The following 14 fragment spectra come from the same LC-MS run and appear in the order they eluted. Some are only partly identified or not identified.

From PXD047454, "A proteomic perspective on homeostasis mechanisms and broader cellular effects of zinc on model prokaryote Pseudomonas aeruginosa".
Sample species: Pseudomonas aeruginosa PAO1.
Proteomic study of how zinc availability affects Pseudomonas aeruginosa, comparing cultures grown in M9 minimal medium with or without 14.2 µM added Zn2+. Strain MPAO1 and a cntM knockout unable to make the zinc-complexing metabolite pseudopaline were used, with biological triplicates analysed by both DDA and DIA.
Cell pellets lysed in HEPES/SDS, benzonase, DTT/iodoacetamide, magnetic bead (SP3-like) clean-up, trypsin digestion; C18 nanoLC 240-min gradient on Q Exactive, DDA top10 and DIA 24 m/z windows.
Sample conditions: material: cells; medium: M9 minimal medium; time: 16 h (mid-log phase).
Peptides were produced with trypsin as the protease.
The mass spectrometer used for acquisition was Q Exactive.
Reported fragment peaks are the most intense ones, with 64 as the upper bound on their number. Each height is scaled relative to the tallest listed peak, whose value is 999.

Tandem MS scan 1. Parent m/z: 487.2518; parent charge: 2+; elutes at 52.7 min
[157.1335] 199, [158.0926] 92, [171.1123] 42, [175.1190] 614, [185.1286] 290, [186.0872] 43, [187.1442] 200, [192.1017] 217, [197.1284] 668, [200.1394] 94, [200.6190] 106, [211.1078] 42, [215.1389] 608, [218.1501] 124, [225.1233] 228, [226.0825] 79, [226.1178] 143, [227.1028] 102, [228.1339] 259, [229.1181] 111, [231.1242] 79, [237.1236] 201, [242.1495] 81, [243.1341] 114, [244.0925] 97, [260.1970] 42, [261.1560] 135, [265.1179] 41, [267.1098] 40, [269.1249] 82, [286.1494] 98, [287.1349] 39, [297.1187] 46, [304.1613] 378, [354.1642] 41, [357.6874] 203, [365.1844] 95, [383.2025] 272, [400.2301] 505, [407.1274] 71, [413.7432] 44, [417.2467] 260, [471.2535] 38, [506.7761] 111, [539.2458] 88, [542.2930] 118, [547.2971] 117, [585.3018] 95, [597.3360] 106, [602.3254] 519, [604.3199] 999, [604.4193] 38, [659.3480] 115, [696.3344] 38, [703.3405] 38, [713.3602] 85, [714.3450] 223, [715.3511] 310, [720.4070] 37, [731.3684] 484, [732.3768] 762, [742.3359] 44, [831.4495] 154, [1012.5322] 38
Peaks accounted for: 158.09 (y1-NH3) | 175.12 (y1) | 215.14 (a2) | 225.12 (b2-H2O) | 243.13 (b2) | 286.15 (y2-H2O) | 287.13 (y2-NH3) | 304.16 (y2) | 354.16 (b3-H2O) | 417.25 (y3) | 471.25 (y4-NH3) | 539.25 (b5-H2O) | 585.30 (y5-NH3) | 602.33 (y5) | 713.36 (y6-H2O) | 714.35 (y6-NH3) | 731.37 (y6)
Best candidate: ELENAIER, 90%
Likely interfering peptide: AAVQGFPQR, 2+, precursor 487.26. Ions: 242.15 (b3) | 400.23 (y3) | 547.30 (y4) | 604.32 (y5) | 732.38 (y6) | 831.45 (y7)

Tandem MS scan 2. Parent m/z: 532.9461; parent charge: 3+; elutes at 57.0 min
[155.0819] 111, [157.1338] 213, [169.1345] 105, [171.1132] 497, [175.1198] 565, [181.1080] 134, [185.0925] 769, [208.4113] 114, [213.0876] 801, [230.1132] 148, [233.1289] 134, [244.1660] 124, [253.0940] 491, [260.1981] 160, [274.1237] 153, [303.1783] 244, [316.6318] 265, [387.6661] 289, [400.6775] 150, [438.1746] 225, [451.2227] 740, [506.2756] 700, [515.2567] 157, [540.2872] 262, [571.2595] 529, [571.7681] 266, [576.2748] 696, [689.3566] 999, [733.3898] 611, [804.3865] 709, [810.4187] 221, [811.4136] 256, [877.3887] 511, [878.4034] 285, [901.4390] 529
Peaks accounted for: 253.09 (b2) | 260.20 (y2) | 316.63 (b6^2) | 400.68 (b8^2) | 438.17 (b4) | 571.26 (b12^2)
Best candidate: HDANHGPALNGGPVIK, 85%; or none of these, 15%
Likely interfering peptide: YPDLGSEQR, 2+, precursor 532.75. Ions: 175.12 (y1) | 303.18 (y2) | 576.27 (y5) | 689.36 (y6) | 804.39 (y7) | 901.44 (y8)

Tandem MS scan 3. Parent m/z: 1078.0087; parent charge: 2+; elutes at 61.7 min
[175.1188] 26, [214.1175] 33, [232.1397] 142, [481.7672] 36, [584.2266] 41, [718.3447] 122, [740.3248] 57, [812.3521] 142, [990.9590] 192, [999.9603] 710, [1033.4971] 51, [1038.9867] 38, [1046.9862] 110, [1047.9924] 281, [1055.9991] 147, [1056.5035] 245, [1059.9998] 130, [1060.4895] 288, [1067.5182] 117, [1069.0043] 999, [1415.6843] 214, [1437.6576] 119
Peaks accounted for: -
Best candidate: no confident match

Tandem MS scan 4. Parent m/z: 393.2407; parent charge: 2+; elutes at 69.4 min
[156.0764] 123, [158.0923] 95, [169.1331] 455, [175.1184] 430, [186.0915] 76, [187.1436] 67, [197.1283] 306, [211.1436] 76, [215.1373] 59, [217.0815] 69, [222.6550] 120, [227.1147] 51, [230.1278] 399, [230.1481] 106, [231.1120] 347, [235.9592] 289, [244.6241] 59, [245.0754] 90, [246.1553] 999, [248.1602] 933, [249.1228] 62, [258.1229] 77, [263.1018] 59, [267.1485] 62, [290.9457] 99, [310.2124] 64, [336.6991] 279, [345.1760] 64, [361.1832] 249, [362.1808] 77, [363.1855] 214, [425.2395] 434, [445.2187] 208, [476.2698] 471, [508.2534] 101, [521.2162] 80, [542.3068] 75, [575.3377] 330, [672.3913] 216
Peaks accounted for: 211.14 (b2) | 230.13 (y4-NH3^2) | 230.15 (y2-H2O) | 248.16 (y2) | 310.21 (b3) | 336.70 (y6^2) | 345.18 (y3-H2O) | 363.19 (y3) | 425.24 (int(PVLD)) | 476.27 (y4) | 575.34 (y5) | 672.39 (y6)
Best candidate: LPVLDTK, 90%

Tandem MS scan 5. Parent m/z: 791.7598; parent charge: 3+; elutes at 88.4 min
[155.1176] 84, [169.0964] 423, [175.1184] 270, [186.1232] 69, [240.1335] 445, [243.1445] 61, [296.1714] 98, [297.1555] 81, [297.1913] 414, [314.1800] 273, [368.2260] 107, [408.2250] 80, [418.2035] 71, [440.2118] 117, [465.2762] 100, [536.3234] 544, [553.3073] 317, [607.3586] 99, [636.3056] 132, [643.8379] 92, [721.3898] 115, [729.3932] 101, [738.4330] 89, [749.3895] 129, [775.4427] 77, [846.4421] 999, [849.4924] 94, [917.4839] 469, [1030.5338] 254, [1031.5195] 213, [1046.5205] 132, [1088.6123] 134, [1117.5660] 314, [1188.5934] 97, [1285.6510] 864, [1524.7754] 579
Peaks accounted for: 169.10 (int(AP)) | 175.12 (y1) | 240.13 (int(APA)) | 243.14 (b2) | 296.17 (b3-H2O) | 297.16 (b3-NH3) | 297.19 (int(PAK)) | 314.18 (b3) | 368.23 (int(APAK)) | 408.23 (int(PAAPA)) | 418.20 (y4) | 440.21 (int(PAAEA)) | 465.28 (int(PAKPA)) | 553.31 (b6) | 636.31 (y6) | 721.39 (b8) | 749.39 (y7) | 846.44 (y8) | 849.49 (b9) | 917.48 (y9) | 1030.53 (y22^2) | 1046.52 (y10) | 1088.61 (b12) | 1117.57 (y11) | 1188.59 (y12) | 1285.65 (y13) | 1524.78 (y16)
Best candidate: KNAPAAPAKPAAPAAEAPIFAAGDR, 99%

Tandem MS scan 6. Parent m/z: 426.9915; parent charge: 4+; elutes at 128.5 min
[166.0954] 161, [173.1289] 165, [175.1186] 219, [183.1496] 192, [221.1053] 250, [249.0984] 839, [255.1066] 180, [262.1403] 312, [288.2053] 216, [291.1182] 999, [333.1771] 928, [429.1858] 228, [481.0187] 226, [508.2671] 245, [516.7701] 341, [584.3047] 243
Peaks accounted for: 249.10 (b2-NH3) | 262.14 (y2) | 333.18 (y3) | 429.19 (b3) | 516.77 (b9-NH3^2)
Best candidate: QHYLGLVHTLPIADK, 60%; or none of these, 40%

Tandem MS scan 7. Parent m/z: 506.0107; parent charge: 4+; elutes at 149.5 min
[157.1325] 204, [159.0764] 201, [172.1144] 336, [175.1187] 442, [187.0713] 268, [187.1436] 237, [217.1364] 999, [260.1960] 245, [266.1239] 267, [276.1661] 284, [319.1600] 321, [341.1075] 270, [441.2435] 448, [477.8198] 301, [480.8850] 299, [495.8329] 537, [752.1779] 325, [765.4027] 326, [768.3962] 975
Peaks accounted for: 159.08 (a2) | 187.07 (b2) | 319.16 (y3) | 441.24 (y8^2) | 768.40 (y7)
Best candidate: ADFQHQLQTALAQHLGDK, 60%; or none of these, 40%

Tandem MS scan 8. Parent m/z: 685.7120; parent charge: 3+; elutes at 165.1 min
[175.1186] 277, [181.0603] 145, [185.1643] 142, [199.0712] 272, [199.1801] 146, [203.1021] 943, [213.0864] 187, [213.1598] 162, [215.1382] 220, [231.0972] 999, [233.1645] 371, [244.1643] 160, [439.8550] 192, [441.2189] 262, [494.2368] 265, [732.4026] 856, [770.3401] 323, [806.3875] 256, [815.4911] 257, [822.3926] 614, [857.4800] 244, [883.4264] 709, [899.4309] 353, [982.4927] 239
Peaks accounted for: -
Best candidate: no peptide assigned

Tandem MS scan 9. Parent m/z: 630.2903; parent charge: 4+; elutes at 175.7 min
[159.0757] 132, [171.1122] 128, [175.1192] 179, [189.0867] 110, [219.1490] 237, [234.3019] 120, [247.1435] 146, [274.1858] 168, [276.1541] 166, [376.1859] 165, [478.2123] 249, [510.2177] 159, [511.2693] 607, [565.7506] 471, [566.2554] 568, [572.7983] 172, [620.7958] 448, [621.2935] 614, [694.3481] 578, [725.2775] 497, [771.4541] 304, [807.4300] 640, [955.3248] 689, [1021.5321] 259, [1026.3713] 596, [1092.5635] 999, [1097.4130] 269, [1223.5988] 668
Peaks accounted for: 159.08 (int(AS)) | 171.11 (int(GL)) | 276.15 (y2) | 478.21 (y4) | 511.27 (b10^2) | 694.35 (b7) | 725.28 (y6) | 807.43 (b8) | 955.32 (y8) | 1021.53 (b10) | 1026.37 (y9) | 1092.56 (b11) | 1097.41 (y10) | 1223.60 (b12)
Best candidate: LASHGLDLVDAMVVAADDSC(cam)SDEK, 90%

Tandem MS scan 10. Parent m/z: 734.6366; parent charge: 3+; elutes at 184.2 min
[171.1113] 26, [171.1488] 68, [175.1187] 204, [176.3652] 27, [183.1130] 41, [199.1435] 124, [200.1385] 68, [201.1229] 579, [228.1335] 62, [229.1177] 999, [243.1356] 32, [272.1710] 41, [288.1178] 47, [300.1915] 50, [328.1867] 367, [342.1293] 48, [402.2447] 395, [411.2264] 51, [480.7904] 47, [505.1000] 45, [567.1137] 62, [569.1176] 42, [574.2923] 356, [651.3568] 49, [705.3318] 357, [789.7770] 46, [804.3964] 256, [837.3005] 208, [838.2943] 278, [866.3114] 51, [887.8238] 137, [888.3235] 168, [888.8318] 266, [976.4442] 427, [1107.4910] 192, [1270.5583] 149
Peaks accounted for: -
Best candidate: none found

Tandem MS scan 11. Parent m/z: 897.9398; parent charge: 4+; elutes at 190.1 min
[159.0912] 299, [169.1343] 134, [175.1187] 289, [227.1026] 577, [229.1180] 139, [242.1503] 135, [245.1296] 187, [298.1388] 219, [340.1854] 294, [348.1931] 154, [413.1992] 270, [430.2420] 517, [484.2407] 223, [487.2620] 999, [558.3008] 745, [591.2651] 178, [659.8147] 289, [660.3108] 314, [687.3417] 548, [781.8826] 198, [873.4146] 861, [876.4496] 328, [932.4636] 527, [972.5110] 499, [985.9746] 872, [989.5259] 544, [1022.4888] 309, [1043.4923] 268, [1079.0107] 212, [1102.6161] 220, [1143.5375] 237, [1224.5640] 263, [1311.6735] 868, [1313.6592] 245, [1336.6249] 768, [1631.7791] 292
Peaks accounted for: 159.09 (imm. W) | 175.12 (y1) | 227.10 (int(PE)) | 229.12 (int(LD)) | 298.14 (int(PAE)) | 340.19 (int(PEI)) | 430.24 (y4) | 484.24 (int(PSLDA)) | 487.26 (y5) | 558.30 (y6) | 659.81 (b13^2) | 660.31 (b13^2 iso1) | 687.34 (y7) | 873.41 (y8) | 1022.49 (b20^2) | 1311.67 (y12) | 1631.78 (b16)
Best candidate: HAHFVLDGSGPAELEAPSLDAYPEIVWEAGPSAR, 90%

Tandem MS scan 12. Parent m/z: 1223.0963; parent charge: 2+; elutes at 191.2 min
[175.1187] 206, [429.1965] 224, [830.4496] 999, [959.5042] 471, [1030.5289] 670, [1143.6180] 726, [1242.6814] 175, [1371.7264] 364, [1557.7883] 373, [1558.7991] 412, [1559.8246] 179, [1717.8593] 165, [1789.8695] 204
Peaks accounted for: 175.12 (y1) | 429.20 (b4) | 830.45 (y7) | 959.50 (y8) | 1030.53 (y9) | 1143.62 (y10) | 1242.68 (y11) | 1371.73 (y12) | 1557.79 (y13) | 1558.80 (y13 iso1) | 1717.86 (y14)
Best candidate: IAEDLDAC(cam)WEVLAEPVQTVMR, 99%

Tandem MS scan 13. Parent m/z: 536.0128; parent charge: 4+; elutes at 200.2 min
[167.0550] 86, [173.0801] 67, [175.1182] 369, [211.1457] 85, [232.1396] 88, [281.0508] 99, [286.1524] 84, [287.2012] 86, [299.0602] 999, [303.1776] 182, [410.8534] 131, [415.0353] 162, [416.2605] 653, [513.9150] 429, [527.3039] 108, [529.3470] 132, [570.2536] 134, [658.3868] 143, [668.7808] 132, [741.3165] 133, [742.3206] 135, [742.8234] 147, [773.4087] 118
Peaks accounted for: -
Best candidate: no confident match

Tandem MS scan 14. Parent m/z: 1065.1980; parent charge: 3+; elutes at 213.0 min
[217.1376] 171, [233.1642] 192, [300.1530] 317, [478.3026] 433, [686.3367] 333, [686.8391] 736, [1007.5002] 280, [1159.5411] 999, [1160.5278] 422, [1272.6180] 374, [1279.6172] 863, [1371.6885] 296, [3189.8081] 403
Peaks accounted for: 233.16 (a2) | 478.30 (y4) | 1007.50 (y9) | 1159.54 (b10) | 1272.62 (b11) | 1279.62 (y13) | 1371.69 (b12)
Best candidate: LFQEDPQTEAIVMIGEIGGSAEEEAAAFIK, 60%; or none of these, 40%